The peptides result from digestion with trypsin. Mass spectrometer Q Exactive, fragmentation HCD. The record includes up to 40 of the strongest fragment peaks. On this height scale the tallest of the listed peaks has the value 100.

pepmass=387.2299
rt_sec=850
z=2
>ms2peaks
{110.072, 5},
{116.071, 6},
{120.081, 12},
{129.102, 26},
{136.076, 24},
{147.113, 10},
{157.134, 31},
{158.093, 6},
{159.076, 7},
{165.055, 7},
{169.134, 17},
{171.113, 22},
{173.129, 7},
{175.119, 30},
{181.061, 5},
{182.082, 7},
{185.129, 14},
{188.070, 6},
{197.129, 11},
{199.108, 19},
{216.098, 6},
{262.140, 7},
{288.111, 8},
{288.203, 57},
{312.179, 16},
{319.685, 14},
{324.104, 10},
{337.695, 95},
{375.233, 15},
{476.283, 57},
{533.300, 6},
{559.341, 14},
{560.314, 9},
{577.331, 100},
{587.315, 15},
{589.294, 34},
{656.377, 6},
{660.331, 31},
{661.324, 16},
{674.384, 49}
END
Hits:
#1 VPTTSLR: almost certain
PTMs: none | Chemical formula: C33H60N10O11 | Calculated mass: 772.4443 Da | Error: +1.2 ppm | Bonds covered: 6 of 6
Marked peaks: 158.093: y1-NH3, 169.134: a2, 171.113: internal PT-CO, 175.119: y1, 197.129: b2, 199.108: internal PT, 288.203: y2, 337.695: y6++, 375.233: y3, 476.283: y4, 577.331: y5, 656.377: y6-H2O, 674.384: y6